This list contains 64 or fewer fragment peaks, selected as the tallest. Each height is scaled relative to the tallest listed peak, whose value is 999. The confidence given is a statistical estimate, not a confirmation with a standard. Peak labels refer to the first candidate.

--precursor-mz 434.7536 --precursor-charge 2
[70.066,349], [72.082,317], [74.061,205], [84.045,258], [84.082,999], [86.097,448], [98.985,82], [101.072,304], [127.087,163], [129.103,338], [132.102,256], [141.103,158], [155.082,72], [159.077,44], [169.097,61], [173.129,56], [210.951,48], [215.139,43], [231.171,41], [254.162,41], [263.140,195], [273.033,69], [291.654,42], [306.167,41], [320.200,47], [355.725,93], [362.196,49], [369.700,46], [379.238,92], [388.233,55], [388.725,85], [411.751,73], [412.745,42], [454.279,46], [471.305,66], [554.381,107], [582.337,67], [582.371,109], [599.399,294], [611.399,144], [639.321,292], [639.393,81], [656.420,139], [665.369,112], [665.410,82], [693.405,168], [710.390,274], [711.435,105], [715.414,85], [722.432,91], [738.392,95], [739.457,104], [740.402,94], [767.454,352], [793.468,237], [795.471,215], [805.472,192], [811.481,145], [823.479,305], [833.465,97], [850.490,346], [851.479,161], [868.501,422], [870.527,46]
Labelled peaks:
ion	m/z
y8	811.48
b2 +GP	155.08
b7	639.32
b8 +V	738.39
b8^2+	369.70
y8-H2O	793.47
a2	127.09
precursor	868.50
imm P	70.07
imm V	72.08
imm L/I	86.10
Call: GPADRAAVL-(amid) (0.90)
Modifications: amidation on the C-terminus; Molecular formula: C37H65N13O11; Share of listed intensity explained: 25%; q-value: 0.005; Protein match: Dynein axonemal assembly factor 19 (DNAAF19, Q8IW40); Location: 156-164; Measured neutral mass: 867.493 Da

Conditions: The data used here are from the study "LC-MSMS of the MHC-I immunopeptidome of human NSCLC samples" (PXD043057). In terms of species, the sample is from Homo sapiens. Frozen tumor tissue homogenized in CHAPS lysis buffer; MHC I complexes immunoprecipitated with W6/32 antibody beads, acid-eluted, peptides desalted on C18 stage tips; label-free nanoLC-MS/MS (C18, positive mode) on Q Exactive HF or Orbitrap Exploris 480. Sample conditions: material: lung tumor tissue; clinical group: non-small cell lung carcinoma; extract: MHC class I immunoprecipitation (W6/32), eluted peptides. No protease digestion was performed before the peptides were measured.